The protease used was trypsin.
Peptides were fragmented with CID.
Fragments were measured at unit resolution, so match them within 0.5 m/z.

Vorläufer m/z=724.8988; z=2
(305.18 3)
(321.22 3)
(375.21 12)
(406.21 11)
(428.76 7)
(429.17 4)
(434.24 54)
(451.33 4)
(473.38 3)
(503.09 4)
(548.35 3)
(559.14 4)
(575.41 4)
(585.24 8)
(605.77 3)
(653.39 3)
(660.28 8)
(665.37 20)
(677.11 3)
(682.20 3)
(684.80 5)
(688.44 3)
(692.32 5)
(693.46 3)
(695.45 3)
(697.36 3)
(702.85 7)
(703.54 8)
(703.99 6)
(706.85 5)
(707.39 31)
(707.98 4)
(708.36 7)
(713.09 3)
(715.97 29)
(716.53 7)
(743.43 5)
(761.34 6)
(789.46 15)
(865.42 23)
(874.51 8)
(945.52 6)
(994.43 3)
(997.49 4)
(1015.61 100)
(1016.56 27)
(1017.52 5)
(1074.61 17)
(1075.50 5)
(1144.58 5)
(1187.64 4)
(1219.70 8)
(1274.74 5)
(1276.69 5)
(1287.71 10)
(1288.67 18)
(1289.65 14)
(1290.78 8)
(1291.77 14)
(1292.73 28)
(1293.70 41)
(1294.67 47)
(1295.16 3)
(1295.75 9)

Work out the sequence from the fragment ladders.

Precursor neutral mass is 1447.783 Da (m/z 724.8988, charge state 2+).

y ladder, starting at 19.018 for water plus a proton, read from the C-terminus:
y ion 375.21: +356.19 = an open gap
y ion 575.41: +200.20 = tentatively A + E, or L/I + S, or T + V, order unknown
y ion 688.44: +113.03 = L/I
y ion 789.46: +101.02 = T
y ion 1015.61: +226.15 = tentatively E + P, or L/I + L/I, order unknown
Gap from the last y ion to MH+: 433.18 = E with the terminal +304.21

b ladder as read from the N-terminus, with a proton (1.007) as the base:
b1 434.24: +433.23 = E with the terminal +304.21
b3 660.28: +226.04 = tentatively E + P, or L/I + L/I, order unknown
b4 761.34: +101.06 = T
b5 874.51: +113.17 = L/I
b6 945.52: +71.01 = A
b7 1074.61: +129.09 = E
b8 1187.64: +113.03 = L/I
b9 1274.74: +87.10 = S
Between the last b ion and the whole peptide (MH+ - H2O): 156.04 = R

Combined: [TMTpro]-E{226.04}TLAELSR. These steps give only the mass of each gap. Each L may be isoleucine.

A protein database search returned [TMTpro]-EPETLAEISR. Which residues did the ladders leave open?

PE weighs 226.095, for the gap of 226.04.
The whole peptide comes to 1447.784 Da, against 1447.783 measured.

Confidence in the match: 99%
Marked peaks: y3 375.21, a1 406.21, b1 434.24, y5 575.41, b3 660.28, y6 688.44, precursor-H2O++ 715.97, b4-H2O 743.43, b4 761.34, y7 789.46, b5 874.51, b6 945.52, y9-H2O 997.49, y9 1015.61, y9 isotope 1016.56, b7 1074.61, b7 isotope 1075.50, b8 1187.64, b9 1274.74